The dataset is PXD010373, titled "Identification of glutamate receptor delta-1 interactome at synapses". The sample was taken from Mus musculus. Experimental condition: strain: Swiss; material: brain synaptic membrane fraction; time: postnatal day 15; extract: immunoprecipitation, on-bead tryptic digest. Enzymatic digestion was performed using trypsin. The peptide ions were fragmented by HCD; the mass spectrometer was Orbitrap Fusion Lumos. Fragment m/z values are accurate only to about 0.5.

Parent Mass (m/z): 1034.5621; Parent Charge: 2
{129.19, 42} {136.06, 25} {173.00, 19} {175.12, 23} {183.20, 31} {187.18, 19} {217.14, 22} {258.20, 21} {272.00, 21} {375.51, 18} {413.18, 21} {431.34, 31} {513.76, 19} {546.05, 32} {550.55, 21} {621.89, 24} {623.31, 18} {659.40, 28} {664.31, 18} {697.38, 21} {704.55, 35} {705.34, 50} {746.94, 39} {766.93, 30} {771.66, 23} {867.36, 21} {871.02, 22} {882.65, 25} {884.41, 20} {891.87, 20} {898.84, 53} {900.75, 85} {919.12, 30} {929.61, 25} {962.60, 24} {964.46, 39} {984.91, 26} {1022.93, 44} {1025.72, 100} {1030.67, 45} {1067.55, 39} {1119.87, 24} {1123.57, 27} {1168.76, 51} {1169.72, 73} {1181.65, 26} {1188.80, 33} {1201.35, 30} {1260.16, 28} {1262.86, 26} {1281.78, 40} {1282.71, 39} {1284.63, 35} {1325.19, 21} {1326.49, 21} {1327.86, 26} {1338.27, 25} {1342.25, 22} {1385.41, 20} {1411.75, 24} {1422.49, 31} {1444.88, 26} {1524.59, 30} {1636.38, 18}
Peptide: LTSELDKLTSLYESLSLR 0.99
Modified residues: none
Chemical formula: C91H154N22O32
Mass error: -0.1 ppm
Share of listed intensity explained: 37%
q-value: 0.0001
Protein: Serine/threonine-protein kinase MRCK alpha (Cdc42bpa, Q3UU96)
Location: 779-796
Order not fixed by the main ion series: L1-S3, S10-L11, E13-L15, S16-L17
Labelled peaks: 136.06 [imm(Y)], 175.12 [y1], 187.18 [a2], 375.51 [y3], 413.18 [b4-H2O], 431.34 [b4], 659.40 [b6], 704.55 [y6], 705.34 [y12^2+], 867.36 [y7], 882.65 [b8-H2O], 884.41 [y15^2+], 900.75 [b8], 962.60 [y8-H2O], 1025.72 [p-H2O^2+], 1067.55 [y9], 1168.76 [y10], 1281.78 [y11], 1282.71 [y11 iso1], 1524.59 [y13]